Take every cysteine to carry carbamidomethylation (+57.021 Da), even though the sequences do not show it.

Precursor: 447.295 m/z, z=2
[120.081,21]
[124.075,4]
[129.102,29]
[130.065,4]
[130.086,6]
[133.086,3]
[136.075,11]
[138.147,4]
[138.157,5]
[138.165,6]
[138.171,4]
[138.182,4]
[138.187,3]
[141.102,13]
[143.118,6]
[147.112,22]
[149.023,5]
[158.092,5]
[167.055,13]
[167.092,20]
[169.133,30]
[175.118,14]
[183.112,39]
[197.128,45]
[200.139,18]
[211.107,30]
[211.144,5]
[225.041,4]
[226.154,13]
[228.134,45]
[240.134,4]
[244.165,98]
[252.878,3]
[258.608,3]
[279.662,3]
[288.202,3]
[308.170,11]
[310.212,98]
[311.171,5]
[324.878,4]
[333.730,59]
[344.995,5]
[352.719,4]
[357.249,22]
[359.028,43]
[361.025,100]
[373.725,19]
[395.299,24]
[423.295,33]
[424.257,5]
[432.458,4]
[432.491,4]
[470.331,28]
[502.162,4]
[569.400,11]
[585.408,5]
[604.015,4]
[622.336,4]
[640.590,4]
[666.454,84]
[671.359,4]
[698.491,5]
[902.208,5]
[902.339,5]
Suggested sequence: INPVLLPK
P(correct): 0.99
Chemical formula: C43H76N10O10 | Calculated monoisotopic mass: 892.5746 Da | Explained intensity: 53% | Neutral mass: 892.575 Da
Peak assignments: 129.102 y(1)-H2O; 130.086 y(1)-NH3; 147.112 y(1); 200.139 a(2); 211.107 b(2)-NH3; 226.154 y(2)-H2O; 228.134 b(2); 244.165 y(2); 310.212 int PVL; 311.171 int NPV; 333.730 y(6)++; 357.249 y(3); 423.295 int PVLL; 424.257 b(4); 470.331 y(4); 569.400 y(5); 666.454 y(6)

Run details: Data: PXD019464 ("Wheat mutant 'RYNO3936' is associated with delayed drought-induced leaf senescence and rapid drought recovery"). Derived from Triticum aestivum. The protease used was trypsin. For these measurements the instrument was Orbitrap Fusion.